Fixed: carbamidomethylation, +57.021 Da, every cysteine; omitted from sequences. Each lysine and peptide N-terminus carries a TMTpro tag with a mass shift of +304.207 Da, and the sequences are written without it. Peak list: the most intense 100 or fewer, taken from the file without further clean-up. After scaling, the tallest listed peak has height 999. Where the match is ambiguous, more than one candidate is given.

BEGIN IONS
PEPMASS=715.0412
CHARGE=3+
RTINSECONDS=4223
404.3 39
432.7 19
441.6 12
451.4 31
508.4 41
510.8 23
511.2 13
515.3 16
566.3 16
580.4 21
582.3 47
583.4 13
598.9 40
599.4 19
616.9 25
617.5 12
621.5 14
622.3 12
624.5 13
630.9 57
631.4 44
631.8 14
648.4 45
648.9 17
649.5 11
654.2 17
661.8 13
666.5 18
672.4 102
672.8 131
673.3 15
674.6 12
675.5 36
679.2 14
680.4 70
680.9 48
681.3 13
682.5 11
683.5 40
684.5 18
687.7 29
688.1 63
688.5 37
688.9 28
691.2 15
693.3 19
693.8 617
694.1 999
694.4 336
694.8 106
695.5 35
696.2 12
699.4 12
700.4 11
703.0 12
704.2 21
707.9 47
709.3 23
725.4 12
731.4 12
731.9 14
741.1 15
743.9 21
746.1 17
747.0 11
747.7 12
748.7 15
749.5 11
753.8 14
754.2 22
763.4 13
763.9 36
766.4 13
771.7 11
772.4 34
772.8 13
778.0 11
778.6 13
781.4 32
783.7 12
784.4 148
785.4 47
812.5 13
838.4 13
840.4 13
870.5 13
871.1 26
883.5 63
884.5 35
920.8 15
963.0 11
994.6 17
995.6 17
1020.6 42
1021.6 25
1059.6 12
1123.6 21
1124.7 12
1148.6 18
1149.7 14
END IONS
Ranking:
- VPM[Oxidation]M[Oxidation]SLQHVTTPYFR: 90%
Modifications: oxidation on M3 and oxidation on M4
Molecular formula: C90[13C]7H152N22[15N]2O26S2
Precursor error: +4.2 ppm
Intensity explained: 17%
Bond coverage: 7 of 14
Precursor neutral mass: 2142.102 Da
Residues the ladder does not order: P2-M3, M4-Q7, P12-R15
Explained peaks: 404.3 = b1, 510.8 = y8^2, 582.3 = y4, 583.4 = y4 iso1, 630.9 = b8^2, 648.4 = b3, 680.4 = b9^2, 683.5 = y5, 684.5 = y5 iso1, 781.4 = b11^2, 784.4 = y6, 785.4 = y6 iso1, 883.5 = y7, 884.5 = y7 iso1, 1020.6 = y8, 1021.6 = y8 iso1, 1123.6 = b7, 1124.7 = b7 iso1

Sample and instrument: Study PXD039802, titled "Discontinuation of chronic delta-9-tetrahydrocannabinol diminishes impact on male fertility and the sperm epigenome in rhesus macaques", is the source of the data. Sampled organism(s): Macaca mulatta. Experimental condition: run type: fraction series; material: seminal fluid; mixed conditions: pre-THC, moderate THC, heavy THC and post-discontinuation samples plus pooled reference. The digest was prepared with trypsin. What were the spectra measured on? Orbitrap Fusion. Fragment masses are of low resolution, good to about 0.5 m/z.